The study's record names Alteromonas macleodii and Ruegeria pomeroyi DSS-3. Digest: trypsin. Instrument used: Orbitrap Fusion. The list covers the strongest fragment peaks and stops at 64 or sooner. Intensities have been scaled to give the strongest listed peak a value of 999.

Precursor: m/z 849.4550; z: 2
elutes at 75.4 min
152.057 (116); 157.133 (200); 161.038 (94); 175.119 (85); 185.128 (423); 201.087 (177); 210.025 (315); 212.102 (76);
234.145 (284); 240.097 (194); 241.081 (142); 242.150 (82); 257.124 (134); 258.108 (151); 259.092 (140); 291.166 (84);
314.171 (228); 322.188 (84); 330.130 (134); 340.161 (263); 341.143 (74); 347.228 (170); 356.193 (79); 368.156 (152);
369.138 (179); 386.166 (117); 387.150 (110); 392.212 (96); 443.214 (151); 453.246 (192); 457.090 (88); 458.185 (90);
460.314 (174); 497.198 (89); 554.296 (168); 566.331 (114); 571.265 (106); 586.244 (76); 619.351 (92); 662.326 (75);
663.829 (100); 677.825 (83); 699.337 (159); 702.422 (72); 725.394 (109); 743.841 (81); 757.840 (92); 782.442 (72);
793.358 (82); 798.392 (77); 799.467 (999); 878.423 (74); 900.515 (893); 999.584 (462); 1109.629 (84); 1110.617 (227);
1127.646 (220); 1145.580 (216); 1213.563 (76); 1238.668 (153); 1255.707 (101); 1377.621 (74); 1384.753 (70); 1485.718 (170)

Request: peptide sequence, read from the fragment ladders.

Taking the precursor at m/z 849.4550 with its charge of 2+, we get a neutral mass of 1696.895 Da.

The y series is read from the C-terminus and starts from water plus a proton (19.018):
y2 234.145: +215.127 = a gap consistent with K + S
y3 347.228: +113.083 = L/I
y4 460.314: +113.086 = L/I
y6 702.422: +242.108 = a gap consistent with E + L/I, or N + Q
y7 799.467: +97.045 = P
y8 900.515: +101.048 = T
y9 999.584: +99.069 = V
y10 1127.646: +128.062 = Q
y11 1255.707: +128.061 = Q
y12 1384.753: +129.046 = E
Last y ion to MH+: 313.15 = an unassigned stretch

b ladder, starting at 1.007 for a proton, read from the N-terminus:
b2 185.128: +184.121 = a gap consistent with A + L/I
b3 314.171: +129.043 = E
b4 443.214: +129.043 = E
b5 571.265: +128.051 = Q
b6 699.337: +128.072 = Q
b7 798.392: +99.055 = V

Together the steps give [gap 184.121]EEQQVTP[gap 242.108]LL[gap 215.127], with each open stretch written as its mass. Each L may be isoleucine.

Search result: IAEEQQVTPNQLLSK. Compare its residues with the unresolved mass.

IA weighs 184.121, for the gap of 184.121.
NQ weighs 242.102, for the gap of 242.108.
SK weighs 215.127, for the gap of 215.127.
Total: 1696.900 Da calculated, 1696.895 Da from the precursor.

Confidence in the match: near certain
Fragment assignments: 157.133: a2; 185.128: b2; 201.087: internal AE; 212.102: internal PN; 234.145: y2; 240.097: internal EQ-18; 241.081: internal EE-18; 242.150: internal QL; 257.124: internal QQ; 258.108: internal EQ; 259.092: internal EE; 314.171: b3; 330.130: internal AEE; 340.161: internal PNQ; 347.228: y3; 356.193: internal QQV; 368.156: internal EQQ-18; 369.138: internal EEQ-18; 386.166: internal EQQ; 387.150: internal EEQ; 443.214: b4; 453.246: internal PNQL; 458.185: internal AEEQ; 460.314: y4; 566.331: internal PNQLL; 571.265: b5; 619.351: y11-18^2+; 699.337: b6; 702.422: y6; 782.442: y7-17; 798.392: b7; 799.467: y7; 900.515: y8; 999.584: y9; 1109.629: y10-18; 1110.617: y10-17; 1127.646: y10; 1238.668: y11-17; 1255.707: y11; 1384.753: y12